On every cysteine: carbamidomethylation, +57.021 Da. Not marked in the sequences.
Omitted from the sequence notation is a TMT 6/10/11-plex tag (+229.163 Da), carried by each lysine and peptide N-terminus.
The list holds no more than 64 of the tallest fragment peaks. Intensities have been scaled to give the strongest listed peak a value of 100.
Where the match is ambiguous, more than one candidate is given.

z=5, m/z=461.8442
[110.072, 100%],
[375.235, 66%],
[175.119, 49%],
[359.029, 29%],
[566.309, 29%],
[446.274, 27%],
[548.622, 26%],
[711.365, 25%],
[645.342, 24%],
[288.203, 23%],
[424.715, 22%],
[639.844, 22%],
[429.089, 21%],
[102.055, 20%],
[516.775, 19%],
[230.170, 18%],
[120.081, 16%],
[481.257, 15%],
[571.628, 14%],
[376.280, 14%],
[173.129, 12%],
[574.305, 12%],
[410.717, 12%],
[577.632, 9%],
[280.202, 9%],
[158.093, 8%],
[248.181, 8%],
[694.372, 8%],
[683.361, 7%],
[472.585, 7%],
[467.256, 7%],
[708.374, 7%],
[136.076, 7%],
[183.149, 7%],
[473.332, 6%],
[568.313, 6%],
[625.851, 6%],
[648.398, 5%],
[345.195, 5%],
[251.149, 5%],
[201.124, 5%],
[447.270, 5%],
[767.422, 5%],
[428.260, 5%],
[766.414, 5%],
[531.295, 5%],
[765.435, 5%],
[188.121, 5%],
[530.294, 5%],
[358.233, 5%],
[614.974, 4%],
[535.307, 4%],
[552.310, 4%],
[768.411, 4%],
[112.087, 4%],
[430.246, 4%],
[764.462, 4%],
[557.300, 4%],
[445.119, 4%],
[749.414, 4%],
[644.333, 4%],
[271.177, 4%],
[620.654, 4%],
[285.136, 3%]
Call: DTQHHLAVFHLDSEASIR [99%]
Molecular formula: C98[13C]4H158N29[15N]O31 | Precursor mass error: +1.4 ppm | Bonds covered: 15 of 17 | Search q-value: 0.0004 | Observed mass: 2304.185 Da | Residues whose order the peaks leave open: T2-Q3, L11-D12
Ion assignments: {"102.055": "E immonium", "110.072": "H immonium", "112.087": "R-NH3 immonium", "120.081": "F immonium", "158.093": "y1-NH3", "173.129": "int. SI-CO", "175.119": "y1", "188.121": "y3^2", "201.124": "int. SI", "230.170": "whole tag", "251.149": "int. HL", "271.177": "y2-NH3", "285.136": "int. FH", "288.203": "y2", "345.195": "b1", "375.235": "y3", "424.715": "b5^2", "428.260": "y4-H2O", "446.274": "y4", "472.585": "b10^3", "481.257": "b6^2", "516.775": "b7^2", "548.622": "b12^3", "557.300": "y5-H2O", "566.309": "b8^2", "574.305": "b3", "577.632": "b13^3", "639.844": "b9^2", "708.374": "b10^2", "711.365": "b4"}

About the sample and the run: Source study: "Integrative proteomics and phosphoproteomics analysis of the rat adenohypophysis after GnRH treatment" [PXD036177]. Organism(s): Rattus norvegicus. Proteolysis: trypsin. Data were collected with HCD fragmentation on Q Exactive HF.